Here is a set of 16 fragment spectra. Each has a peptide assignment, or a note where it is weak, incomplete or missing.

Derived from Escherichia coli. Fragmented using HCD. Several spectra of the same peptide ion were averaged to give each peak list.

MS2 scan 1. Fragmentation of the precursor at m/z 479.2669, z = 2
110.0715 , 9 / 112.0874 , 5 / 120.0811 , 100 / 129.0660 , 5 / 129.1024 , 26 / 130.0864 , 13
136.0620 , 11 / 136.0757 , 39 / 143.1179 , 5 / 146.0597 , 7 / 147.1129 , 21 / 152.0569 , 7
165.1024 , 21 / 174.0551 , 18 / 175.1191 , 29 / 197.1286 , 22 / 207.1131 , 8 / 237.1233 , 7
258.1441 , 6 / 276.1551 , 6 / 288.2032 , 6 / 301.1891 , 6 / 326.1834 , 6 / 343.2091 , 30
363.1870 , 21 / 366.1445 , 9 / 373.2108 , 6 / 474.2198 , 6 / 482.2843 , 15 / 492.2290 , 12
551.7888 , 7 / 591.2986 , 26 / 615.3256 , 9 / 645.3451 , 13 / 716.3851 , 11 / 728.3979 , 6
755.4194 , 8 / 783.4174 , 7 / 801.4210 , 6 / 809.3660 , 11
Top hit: E[-18.0106]IAYRPAR
Conf.: strong
Other contenders: nothing close
PTMs: cyclisation to pyroglutamate on E1
Backbone bonds with an ion: 2 of 7
Fragment annotation:
136.0757 immonium Y
343.2091 y3
175.1191 y1
197.1286 a2
482.2843 y4-NH3
645.3451 y5-NH3
716.3851 y6-NH3
615.3256 b5
207.1131 b2-H2O
755.4194 a7
783.4174 b7
326.1834 y3-NH3
112.0874 immonium R-NH3

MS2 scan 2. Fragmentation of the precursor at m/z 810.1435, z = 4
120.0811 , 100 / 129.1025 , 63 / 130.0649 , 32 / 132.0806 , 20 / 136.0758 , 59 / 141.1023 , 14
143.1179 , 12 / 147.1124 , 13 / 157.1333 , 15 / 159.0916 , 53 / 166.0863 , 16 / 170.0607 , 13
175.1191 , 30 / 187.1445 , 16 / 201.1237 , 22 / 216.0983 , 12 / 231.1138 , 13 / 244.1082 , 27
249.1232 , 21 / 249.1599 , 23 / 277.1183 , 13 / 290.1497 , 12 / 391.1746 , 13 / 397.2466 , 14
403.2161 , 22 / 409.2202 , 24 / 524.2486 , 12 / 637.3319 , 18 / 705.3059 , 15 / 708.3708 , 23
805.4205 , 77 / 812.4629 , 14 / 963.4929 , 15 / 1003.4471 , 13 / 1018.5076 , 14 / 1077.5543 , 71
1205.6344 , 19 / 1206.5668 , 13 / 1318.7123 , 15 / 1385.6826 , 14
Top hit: E[-18.0106]FAEATGIDSLAVAIGTAHGM[+15.9949]YASAPALDFSR
Conf.: strong
Other contenders: nothing close
PTMs: cyclisation to pyroglutamate on E1 and oxidation on M21
Backbone bonds with an ion: 8 of 31
Fragment annotation:
120.0811 immonium F
805.4205 y7
136.0758 immonium Y
175.1191 y1
409.2202 y3
708.3708 y6
403.2161 y7^2
201.1237 int(SL)
637.3319 y5
963.4929 y9
231.1138 a2
1003.4471 b10
524.2486 y4

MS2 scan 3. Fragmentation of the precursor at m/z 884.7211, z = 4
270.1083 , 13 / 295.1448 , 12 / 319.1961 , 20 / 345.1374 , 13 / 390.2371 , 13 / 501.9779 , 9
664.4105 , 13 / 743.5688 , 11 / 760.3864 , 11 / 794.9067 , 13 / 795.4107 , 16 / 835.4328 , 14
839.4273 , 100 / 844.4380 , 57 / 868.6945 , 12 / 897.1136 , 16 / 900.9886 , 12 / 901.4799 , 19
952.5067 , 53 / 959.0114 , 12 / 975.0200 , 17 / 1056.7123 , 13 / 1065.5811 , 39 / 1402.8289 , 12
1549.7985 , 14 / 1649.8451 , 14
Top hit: DTAGEVIQGHPWLLAVIFFFASALLYSQAATAK
Conf.: strong
Other contenders: nothing close
PTMs: none
Backbone bonds with an ion: 9 of 32
Fragment annotation:
839.4273 y8
844.4380 b16^2
952.5067 y9
1065.5811 y10
319.1961 y3
901.4799 b17^2 M+1
795.4107 b15^2 M+1
835.4328 b16-H2O^2
345.1374 b4
390.2371 y4
794.9067 b15^2
270.1083 b3-H2O
900.9886 b17^2
295.1448 int(FF)

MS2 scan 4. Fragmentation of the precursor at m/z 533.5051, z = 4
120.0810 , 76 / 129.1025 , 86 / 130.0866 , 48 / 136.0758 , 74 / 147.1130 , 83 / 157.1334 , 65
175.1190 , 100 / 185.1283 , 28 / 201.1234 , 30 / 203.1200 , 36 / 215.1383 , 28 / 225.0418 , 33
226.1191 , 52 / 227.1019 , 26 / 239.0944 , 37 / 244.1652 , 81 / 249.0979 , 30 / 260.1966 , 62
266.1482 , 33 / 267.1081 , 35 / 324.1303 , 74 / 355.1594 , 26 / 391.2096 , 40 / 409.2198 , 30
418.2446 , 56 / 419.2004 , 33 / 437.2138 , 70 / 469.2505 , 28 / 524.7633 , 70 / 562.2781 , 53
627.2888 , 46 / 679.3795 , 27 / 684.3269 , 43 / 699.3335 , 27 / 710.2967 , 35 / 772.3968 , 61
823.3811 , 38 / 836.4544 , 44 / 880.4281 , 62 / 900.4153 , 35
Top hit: EHGIPETPQELSNHNC[+57.0215]LR
Conf.: strong
Other contenders: nothing close
PTMs: carbamidomethylation on C16
Backbone bonds with an ion: 8 of 17
Fragment annotation:
175.1190 y1
324.1303 b3
437.2138 b4
562.2781 y4
627.2888 y10-NH3^2
684.3269 y11^2
900.4153 y7
267.1081 b2
419.2004 b4-H2O
249.0979 b2-H2O
409.2198 a4
699.3335 y5
355.1594 int(PQE)

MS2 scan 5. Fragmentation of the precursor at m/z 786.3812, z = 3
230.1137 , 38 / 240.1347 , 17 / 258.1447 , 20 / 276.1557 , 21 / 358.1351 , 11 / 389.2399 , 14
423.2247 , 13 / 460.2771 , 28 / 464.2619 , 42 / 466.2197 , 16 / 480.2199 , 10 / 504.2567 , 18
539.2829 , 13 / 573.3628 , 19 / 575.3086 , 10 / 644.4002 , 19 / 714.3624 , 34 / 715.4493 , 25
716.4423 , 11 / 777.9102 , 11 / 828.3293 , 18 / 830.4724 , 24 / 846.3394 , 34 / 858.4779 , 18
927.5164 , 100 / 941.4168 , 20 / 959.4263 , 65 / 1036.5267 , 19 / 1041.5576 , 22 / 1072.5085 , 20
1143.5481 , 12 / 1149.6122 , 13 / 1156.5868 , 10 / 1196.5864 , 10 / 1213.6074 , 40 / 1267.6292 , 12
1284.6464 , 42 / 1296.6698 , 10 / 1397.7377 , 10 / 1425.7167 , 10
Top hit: EKGAQN[+0.9840]GC[+57.0215]IIAGDN[+0.9840]PDAALALEK
Conf.: very strong
Other contenders: nothing close
PTMs: deamidation on N6, carbamidomethylation on C8 and deamidation on N14
Backbone bonds with an ion: 12 of 22
Fragment annotation:
927.5164 y9
959.4263 b9
464.2619 y9^2
846.3394 b8
460.2771 y4
830.4724 y8
276.1557 y2
258.1447 b2
941.4168 b9-H2O
1072.5085 b10
573.3628 y5
644.4002 y6
828.3293 b8-H2O
240.1347 b2-H2O
389.2399 y3
539.2829 int(PDAALA)
1143.5481 b11
1267.6292 y13-H2O
1196.5864 y12-H2O
480.2199 b9^2

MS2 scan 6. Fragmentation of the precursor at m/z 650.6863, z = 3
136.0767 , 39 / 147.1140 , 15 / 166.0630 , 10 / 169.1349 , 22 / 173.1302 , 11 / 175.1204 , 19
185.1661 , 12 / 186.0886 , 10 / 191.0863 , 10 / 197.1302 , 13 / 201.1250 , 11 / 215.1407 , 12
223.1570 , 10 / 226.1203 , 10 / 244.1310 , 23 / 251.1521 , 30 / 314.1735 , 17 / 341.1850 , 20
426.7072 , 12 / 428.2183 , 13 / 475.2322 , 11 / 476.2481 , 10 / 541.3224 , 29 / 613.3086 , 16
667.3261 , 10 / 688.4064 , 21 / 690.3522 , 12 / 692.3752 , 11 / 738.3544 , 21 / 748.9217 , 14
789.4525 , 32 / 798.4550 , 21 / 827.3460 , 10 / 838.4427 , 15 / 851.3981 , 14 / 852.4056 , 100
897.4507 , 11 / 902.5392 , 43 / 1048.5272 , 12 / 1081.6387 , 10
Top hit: DRTFFANPVLTGAVDKAK
Conf.: strong
Other contenders: nothing close
PTMs: none
Backbone bonds with an ion: 8 of 17
Fragment annotation:
852.4056 b7
902.5392 y9
789.4525 y8
541.3224 y11-NH3^2
244.1310 int(DK)
169.1349 int(PV-CO)
688.4064 y7
738.3544 b6
147.1140 y1
197.1302 int(PV)
1048.5272 b9
215.1407 int(LT)
426.7072 b7^2
201.1250 y2-NH3
475.2322 b8^2
667.3261 b5
1081.6387 y11-NH3
186.0886 int(AN)

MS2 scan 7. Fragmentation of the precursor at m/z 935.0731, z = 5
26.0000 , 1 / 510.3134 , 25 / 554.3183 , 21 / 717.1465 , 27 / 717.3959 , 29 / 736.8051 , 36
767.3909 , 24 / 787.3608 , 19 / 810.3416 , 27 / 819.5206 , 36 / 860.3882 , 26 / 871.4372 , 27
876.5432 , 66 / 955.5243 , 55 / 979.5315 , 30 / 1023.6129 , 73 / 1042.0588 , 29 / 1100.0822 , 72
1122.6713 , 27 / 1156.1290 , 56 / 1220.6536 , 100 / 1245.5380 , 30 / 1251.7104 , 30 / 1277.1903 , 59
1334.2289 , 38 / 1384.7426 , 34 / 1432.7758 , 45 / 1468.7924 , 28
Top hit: ENSEDAREWQSGTFVAPTLIELDDFAELQKEVFGPVLHVVR
Conf.: strong
Other contenders: nothing close
PTMs: none
Backbone bonds with an ion: 12 of 40
Fragment annotation:
1220.6536 y21^2
1023.6129 y9
876.5432 y8
1277.1903 y22^2
1156.1290 y20^2
955.5243 y25^3
1432.7758 y25^2
736.8051 b13-H2O^2
819.5206 y7
1245.5380 b10
1251.7104 y11
1042.0588 y18^2
810.3416 b14-H2O^2
1122.6713 y10
510.3134 y4
554.3183 int(PTLIE)

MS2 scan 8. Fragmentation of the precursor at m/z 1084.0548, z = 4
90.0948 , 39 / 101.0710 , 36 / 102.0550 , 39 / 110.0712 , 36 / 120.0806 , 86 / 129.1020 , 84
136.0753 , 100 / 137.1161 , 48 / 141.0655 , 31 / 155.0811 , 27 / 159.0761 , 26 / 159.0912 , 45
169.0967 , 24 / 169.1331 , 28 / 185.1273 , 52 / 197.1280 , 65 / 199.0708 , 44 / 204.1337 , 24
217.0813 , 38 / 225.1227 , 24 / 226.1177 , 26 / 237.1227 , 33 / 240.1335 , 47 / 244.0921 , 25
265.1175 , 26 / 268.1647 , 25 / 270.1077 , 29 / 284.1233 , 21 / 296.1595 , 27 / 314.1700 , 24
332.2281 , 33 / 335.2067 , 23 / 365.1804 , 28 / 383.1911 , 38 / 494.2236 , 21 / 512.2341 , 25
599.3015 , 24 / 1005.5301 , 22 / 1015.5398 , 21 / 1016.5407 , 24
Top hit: ELASEVGSLLTYEATADLETEKVTIEGWNGPVEIDQIKGK
Conf.: weak
Other contenders: nothing close
Fragment annotation:
136.0753 immonium Y
129.1020 y1-H2O
159.0912 immonium W
102.0550 a1
383.1911 b4-H2O
101.0710 immonium Q
332.2281 y3
296.1595 b3-H2O
512.2341 b5-H2O
314.1700 b3
225.1227 b2-H2O
204.1337 y2

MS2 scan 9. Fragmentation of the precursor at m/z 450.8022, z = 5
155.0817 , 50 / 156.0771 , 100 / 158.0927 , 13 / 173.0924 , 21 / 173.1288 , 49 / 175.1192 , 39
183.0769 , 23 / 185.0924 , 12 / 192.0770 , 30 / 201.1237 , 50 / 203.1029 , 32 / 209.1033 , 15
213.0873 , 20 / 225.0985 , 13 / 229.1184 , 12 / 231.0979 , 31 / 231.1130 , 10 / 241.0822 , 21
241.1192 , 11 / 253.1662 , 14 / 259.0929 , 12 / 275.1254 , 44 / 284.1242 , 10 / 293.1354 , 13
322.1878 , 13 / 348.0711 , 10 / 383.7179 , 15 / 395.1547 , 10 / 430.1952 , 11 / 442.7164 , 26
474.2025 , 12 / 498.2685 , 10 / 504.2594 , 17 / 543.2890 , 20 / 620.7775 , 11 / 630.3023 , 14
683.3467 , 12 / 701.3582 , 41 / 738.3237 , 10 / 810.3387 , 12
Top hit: EATEEELAHGHVHGAHDHHH
Conf.: strong
Other contenders: nothing close
PTMs: none
Backbone bonds with an ion: 6 of 19
Fragment annotation:
156.0771 y1
275.1254 y2-H2O
183.0769 b2-H2O
173.0924 a2
322.1878 int(LAH)
293.1354 y2
474.2025 y8^2
810.3387 y7
430.1952 y3
620.7775 y11^2
284.1242 b3-H2O

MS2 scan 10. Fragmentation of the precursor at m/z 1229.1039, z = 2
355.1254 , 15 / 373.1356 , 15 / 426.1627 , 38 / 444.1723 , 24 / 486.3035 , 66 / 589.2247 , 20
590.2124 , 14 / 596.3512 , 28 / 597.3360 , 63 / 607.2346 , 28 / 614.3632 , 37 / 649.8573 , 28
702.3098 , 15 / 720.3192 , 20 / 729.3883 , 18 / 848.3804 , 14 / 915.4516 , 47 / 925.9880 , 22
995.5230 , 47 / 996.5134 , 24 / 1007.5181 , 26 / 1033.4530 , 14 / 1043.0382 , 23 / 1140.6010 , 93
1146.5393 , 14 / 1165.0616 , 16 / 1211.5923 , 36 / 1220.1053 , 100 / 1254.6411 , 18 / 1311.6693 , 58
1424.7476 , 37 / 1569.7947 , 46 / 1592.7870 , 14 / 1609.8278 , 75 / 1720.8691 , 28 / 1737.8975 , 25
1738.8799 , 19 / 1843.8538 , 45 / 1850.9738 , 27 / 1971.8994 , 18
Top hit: ENEAYLQGQLGNPKGEDQPNKK
Conf.: very strong
Other contenders: nothing close
PTMs: none
Backbone bonds with an ion: 13 of 21
Fragment annotation:
1220.1053 prec-H2O^2
1140.6010 y10
1609.8278 y15
486.3035 y4
597.3360 y5-NH3
1311.6693 y12
915.4516 y8
1843.8538 b17
426.1627 b4-H2O
1424.7476 y13
614.3632 y5
607.2346 b5
1720.8691 y16-NH3
1850.9738 y17
1007.5181 y18^2
1737.8975 y16
444.1723 b4
1043.0382 y19^2
925.9880 y17^2
720.3192 b6
589.2247 b5-H2O
1738.8799 y16 M+1
1971.8994 b18
729.3883 y6
1254.6411 y11
355.1254 b3-H2O
373.1356 b3
702.3098 b6-H2O
590.2124 b5-NH3
1146.5393 b10
848.3804 b7
1033.4530 b9
1592.7870 y15-NH3

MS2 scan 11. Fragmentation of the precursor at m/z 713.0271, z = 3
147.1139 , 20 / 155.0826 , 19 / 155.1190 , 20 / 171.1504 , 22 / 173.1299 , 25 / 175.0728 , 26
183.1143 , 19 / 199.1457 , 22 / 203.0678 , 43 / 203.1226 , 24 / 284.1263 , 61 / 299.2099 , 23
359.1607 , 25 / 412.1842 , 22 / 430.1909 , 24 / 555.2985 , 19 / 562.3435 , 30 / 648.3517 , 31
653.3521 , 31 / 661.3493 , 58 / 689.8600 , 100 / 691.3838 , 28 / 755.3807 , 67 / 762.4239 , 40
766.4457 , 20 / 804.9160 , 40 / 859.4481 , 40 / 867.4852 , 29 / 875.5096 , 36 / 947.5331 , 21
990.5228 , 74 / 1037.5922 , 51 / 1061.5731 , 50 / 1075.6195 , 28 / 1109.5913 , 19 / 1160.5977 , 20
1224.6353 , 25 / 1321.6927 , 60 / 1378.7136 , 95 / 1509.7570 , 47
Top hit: DSVGAVVMGPYADLAEGMKVK
Conf.: very strong
Other contenders: nothing close
PTMs: none
Backbone bonds with an ion: 13 of 20
Fragment annotation:
689.8600 y13^2
1378.7136 y13
755.3807 y14^2
284.1263 b3-H2O
1321.6927 y12
661.3493 y12^2
1061.5731 y10
1509.7570 y14
203.0678 b2
762.4239 y7
804.9160 y15^2
875.5096 y8
562.3435 y5
691.3838 y6
175.0728 a2
359.1607 b4
1224.6353 y11
171.1504 int(VV-CO)
412.1842 b5-H2O
199.1457 int(VV)
147.1139 y1
155.0826 int(GP)

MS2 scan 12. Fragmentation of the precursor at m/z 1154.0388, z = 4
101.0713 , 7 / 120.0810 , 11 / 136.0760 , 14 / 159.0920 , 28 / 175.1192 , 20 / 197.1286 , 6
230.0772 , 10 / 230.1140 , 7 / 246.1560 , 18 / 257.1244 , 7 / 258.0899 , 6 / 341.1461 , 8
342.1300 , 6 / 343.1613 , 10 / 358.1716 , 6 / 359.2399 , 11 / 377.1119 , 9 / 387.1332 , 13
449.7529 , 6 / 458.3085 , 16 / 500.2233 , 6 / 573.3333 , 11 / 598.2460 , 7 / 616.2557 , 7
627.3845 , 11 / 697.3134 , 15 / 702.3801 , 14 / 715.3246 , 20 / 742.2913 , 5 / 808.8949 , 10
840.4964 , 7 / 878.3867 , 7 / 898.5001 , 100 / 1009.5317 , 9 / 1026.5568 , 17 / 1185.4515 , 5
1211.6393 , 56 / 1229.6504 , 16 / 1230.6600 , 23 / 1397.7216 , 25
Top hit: EETQQVYQQM[+15.9949]LEC[+57.0215]TDIAFLTLDDEDALWGQQPVEDVIAR
Conf.: strong
Other contenders: nothing close
PTMs: oxidation on M10 and carbamidomethylation on C13
Backbone bonds with an ion: 13 of 38
Fragment annotation:
898.5001 y8
1211.6393 y11
159.0920 immonium W
1397.7216 y12
715.3246 b6
175.1192 y1
246.1560 y2
1026.5568 y9
458.3085 y4
697.3134 b6-H2O
702.3801 y6
136.0760 immonium Y
120.0810 immonium F
359.2399 y3
573.3333 y5
1009.5317 y9-NH3
377.1119 int(C[+57.0215]TD)
257.1244 int(QQ)
616.2557 b5
230.1140 int(TQ)
598.2460 b5-H2O
101.0713 immonium Q
878.3867 b7
197.1286 int(PV)
449.7529 y8^2
500.2233 int(WGQQ)
342.1300 b3-H2O
358.1716 int(TQQ)

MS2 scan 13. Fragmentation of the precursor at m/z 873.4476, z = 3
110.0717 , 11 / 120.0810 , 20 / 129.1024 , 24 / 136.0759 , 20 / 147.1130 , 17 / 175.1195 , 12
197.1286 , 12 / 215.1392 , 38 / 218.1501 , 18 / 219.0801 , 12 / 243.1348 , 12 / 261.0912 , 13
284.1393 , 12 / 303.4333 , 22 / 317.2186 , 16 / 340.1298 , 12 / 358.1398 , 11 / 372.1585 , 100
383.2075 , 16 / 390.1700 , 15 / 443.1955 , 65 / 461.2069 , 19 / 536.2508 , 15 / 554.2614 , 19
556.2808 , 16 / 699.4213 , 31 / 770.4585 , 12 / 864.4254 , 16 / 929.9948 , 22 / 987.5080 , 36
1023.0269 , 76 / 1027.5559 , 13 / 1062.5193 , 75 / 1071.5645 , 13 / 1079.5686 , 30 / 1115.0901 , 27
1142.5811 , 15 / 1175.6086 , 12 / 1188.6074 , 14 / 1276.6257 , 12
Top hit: EIM[+15.9949]ALADLANRYVDEQAPWVVAK
Conf.: very strong
Other contenders: nothing close
PTMs: oxidation on M3
Backbone bonds with an ion: 13 of 22
Fragment annotation:
372.1585 b3-H2O
1023.0269 y18^2
443.1955 b4-H2O
215.1392 a2
987.5080 y17^2
699.4213 y6
1079.5686 y19^2
1115.0901 y20^2
129.1024 y1-H2O
929.9948 y16^2
136.0759 immonium Y
461.2069 b4
218.1501 y2
147.1130 y1
317.2186 y3
556.2808 b5-H2O
383.2075 int(PWV)
390.1700 b3
1142.5811 y10
1188.6074 y21^2
1027.5559 y9
243.1348 b2
770.4585 y7
219.0801 int(M[+15.9949]A)
284.1393 int(PW)

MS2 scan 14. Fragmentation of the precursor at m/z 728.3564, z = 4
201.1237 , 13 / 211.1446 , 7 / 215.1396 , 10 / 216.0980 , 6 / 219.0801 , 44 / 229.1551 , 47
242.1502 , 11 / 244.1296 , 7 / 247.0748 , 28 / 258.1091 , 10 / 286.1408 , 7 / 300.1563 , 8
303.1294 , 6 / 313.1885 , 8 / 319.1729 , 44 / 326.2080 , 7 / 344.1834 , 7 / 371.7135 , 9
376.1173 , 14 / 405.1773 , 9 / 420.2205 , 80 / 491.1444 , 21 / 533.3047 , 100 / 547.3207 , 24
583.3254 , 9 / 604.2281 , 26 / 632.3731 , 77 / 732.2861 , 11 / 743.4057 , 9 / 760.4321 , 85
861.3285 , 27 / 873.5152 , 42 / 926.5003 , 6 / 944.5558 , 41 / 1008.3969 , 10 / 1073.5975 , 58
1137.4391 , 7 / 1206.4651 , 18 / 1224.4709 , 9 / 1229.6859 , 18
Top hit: DMEDLQEFESLVSSAGVEALQVITGSR
Conf.: very strong
Other contenders: nothing close
PTMs: none
Backbone bonds with an ion: 18 of 26
Fragment annotation:
533.3047 y5
760.4321 y7
420.2205 y4
632.3731 y6
1073.5975 y10
319.1729 y3
219.0801 a2
873.5152 y8
944.5558 y9
247.0748 b2
861.3285 b7
604.2281 b5
491.1444 b4
1229.6859 y12
1206.4651 b10-H2O
376.1173 b3
201.1237 int(SL)
242.1502 int(LQ)
732.2861 b6
258.1091 int(QE)
215.1396 int(IT)
1008.3969 b8
1224.4709 b10
405.1773 int(QEF)
743.4057 y7-NH3
371.7135 y7-H2O^2
300.1563 int(VEA)
313.1885 int(ALQ)
286.1408 int(GVE)
1137.4391 b9
303.1294 int(SSAG)
216.0980 int(SAG)

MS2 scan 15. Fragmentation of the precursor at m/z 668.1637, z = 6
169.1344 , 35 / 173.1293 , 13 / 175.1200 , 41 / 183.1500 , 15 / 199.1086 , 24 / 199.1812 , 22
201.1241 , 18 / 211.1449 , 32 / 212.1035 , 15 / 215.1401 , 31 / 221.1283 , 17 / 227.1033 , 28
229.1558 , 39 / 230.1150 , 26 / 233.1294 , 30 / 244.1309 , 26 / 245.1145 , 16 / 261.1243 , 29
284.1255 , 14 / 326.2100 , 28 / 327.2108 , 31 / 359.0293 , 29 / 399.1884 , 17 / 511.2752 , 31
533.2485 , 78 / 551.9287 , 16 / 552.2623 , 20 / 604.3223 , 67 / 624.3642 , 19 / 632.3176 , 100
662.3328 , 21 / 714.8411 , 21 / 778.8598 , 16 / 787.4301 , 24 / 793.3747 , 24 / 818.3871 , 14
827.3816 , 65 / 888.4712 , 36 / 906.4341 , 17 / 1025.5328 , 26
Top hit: DRFNVPVSDTDIEKLPYITFPEGSEEHTYLHAQR
Conf.: strong
Other contenders: nothing close
PTMs: none
Backbone bonds with an ion: 10 of 33
Fragment annotation:
632.3176 b5
533.2485 b4
604.3223 a5
827.3816 y14^2
175.1200 y1
888.4712 y7
211.1449 int(LP)
215.1401 int(IT)
511.2752 y4
233.1294 int(PY-CO)
261.1243 int(PY)
227.1033 int(PE)
1025.5328 y8
199.1086 int(PE-CO)
787.4301 y6
552.2623 y14^3 M+1
624.3642 y5
399.1884 int(PVSD)
551.9287 y14^3
778.8598 y13^2
183.1500 int(LP-CO)
284.1255 int(PEG)
818.3871 y14-H2O^2

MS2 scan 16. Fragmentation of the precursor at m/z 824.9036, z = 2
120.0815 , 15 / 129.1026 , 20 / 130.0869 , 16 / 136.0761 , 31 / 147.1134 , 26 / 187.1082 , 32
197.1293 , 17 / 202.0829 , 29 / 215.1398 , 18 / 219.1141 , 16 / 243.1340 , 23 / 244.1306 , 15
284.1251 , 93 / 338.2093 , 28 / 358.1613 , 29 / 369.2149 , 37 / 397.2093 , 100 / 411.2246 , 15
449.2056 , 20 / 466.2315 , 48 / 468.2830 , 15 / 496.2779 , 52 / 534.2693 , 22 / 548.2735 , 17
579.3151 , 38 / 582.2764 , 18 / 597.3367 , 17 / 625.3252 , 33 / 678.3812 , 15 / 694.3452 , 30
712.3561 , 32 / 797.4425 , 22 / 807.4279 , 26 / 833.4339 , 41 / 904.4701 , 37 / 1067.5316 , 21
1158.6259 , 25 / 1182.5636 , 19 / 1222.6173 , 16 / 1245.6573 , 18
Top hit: E[-18.0106]ILEDYAGGMRDGLK
Conf.: strong
Other contenders: nothing close
PTMs: cyclisation to pyroglutamate on E1
Backbone bonds with an ion: 6 of 14
Fragment annotation:
833.4339 y8
904.4701 y9
136.0761 immonium Y
358.1613 int(LED)
338.2093 b3
147.1134 y1
534.2693 y10^2
1067.5316 y10
129.1026 y1-H2O
1182.5636 y11
582.2764 b5
197.1293 a2
130.0869 y1-NH3